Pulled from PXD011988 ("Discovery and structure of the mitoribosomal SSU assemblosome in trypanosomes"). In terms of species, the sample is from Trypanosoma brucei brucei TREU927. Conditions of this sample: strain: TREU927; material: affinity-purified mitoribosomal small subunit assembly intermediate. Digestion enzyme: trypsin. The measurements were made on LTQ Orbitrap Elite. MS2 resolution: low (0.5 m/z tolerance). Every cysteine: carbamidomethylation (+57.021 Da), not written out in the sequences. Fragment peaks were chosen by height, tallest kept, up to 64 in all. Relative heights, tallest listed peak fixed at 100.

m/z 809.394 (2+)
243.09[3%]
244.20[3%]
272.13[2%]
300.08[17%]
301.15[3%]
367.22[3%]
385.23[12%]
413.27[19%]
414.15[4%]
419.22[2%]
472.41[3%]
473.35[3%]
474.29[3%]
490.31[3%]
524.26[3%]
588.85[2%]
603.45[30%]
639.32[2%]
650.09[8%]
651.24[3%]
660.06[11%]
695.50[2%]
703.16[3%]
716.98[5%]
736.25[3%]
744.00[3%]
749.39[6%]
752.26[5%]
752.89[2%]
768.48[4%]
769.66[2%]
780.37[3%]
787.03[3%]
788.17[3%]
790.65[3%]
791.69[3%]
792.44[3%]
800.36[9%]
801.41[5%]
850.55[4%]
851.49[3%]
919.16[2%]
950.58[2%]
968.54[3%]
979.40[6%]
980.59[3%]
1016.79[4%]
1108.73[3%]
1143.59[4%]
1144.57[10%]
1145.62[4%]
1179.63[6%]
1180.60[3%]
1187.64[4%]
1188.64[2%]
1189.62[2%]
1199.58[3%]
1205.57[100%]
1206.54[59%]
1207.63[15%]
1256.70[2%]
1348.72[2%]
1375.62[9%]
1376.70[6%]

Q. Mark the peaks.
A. 419.22 y4, 490.31 y5, 749.39 y7, 850.55 y8, 979.40 y9, 1205.57 y11, 603.45 y11(2+), 660.06 y12(2+), 752.89 y14(2+), 300.08 b3, 413.27 b4, 639.32 b6, 768.48 b7, 968.54 b9, 1199.58 b11, 1256.70 b12, 243.09 y2-18, 472.41 y5-18, 473.35 y5-17, 1187.64 y11-18, 950.58 b9-18, 272.13 a3, 385.23 a4, 800.36 parent-18(2+), 414.15 b4 isotope, 769.66 b7 isotope, 980.59 y9 isotope, 1206.54 y11 isotope

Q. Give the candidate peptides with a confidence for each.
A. LGEIPEETVCAGTNK (secure)

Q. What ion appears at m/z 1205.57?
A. m/z 1205.57 is labelled y11, which refers to the last 11 residues (PEETVCAGTNK), charge 1+.

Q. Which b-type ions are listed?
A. b3, b4, b6, b7, b9, b11 and b12.

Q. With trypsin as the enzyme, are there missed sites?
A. No missed sites.

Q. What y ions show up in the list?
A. y4, y5, y7, y8, y9, y11, y12 and y14.